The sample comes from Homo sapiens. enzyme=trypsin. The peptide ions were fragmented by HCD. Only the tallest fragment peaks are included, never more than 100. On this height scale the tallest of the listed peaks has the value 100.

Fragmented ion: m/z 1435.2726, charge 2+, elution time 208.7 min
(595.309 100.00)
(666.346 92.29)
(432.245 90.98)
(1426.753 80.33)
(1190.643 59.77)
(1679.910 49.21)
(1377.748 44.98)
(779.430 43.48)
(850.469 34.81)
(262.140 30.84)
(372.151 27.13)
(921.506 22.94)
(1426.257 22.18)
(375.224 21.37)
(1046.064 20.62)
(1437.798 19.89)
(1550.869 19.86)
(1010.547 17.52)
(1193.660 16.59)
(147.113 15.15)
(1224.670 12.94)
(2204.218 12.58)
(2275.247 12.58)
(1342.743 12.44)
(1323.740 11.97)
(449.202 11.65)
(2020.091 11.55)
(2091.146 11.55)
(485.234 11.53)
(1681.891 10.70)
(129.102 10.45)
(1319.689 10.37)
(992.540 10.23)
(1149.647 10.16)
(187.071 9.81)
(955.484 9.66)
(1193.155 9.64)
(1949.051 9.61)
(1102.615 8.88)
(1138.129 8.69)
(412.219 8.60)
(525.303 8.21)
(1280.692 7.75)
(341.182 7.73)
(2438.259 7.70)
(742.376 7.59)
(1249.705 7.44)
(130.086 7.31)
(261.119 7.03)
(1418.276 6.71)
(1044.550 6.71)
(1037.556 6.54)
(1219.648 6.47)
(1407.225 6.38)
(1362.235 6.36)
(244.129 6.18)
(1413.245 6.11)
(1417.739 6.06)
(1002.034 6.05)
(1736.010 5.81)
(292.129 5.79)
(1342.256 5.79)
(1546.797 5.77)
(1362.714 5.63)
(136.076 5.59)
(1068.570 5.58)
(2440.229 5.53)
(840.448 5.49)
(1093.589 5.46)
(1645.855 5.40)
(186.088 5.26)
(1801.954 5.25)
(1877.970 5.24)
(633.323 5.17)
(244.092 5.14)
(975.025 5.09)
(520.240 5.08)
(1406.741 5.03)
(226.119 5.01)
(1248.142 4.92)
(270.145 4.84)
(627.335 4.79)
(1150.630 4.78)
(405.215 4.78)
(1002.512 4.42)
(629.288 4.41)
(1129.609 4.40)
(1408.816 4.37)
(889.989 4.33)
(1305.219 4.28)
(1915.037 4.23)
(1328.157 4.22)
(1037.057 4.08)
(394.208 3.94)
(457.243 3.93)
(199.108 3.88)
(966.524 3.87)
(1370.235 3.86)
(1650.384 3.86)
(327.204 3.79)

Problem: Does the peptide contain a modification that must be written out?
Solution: No, none.

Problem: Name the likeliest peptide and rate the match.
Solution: DAGQISGLNVLRVINEPTAAALAYGLDK, 98%

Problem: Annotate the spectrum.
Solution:
y1-H2O	129.102
y1-NH3	130.086
Imm-Y	136.076
y1	147.113
internal GQ	186.088
b2	187.071
internal PT	199.108
b3	244.092
y2-H2O	244.129
y2	262.140
internal PTA	270.145
internal AYG	292.129
internal LNV	327.204
internal PTAA	341.182
b4	372.151
y3	375.224
internal LAYG	405.215
internal PTAAA	412.219
y4	432.245
internal YGLD	449.202
a5	457.243
b5	485.234
internal PTAAAL	525.303
y5	595.309
b7	629.288
y6	666.346
b8	742.376
y7	779.430
b16^2	840.448
y8	850.469
y9	921.506
b10	955.484
b19-NH3^2	966.524
b19^2	975.025
y10	992.540
b20-NH3^2	1002.034
b20^2	1010.547
b21-H2O^2	1037.057
b21-NH3^2	1037.556
b21^2	1046.064
b11	1068.570
y11	1093.589
b22^2	1102.615
b23-NH3^2	1129.609
b23^2	1138.129
y22^2	1149.647
y12	1190.643
y23^2	1193.155
y23^2 13C	1193.660
b24^2	1219.648
b12	1224.670
y24^2	1249.705
y25-NH3^2	1305.219
y13	1319.689
b13	1323.740
y26^2	1342.256
b27^2	1362.235
y27^2	1377.748
precursor-H2O^2	1426.257
precursor-NH3^2	1426.753
y15	1546.797
b15	1550.869
b16	1679.910
b19	1949.051
b20	2020.091
b21	2091.146
b22	2204.218
b23	2275.247

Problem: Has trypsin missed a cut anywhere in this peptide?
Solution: 1 skipped, after R12.

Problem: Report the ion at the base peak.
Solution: The ion y5 accounts for m/z 595.309: the last 5 residues (YGLDK), charge 1+.

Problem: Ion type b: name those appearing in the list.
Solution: b2, b3, b4, b5, b7, b8, b10, b11, b12, b13, b15, b16, b19, b20, b21, b22, b23, b24 and b27.

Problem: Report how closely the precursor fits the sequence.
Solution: A theoretical m/z of 1435.2745 puts the error at -1.3 ppm.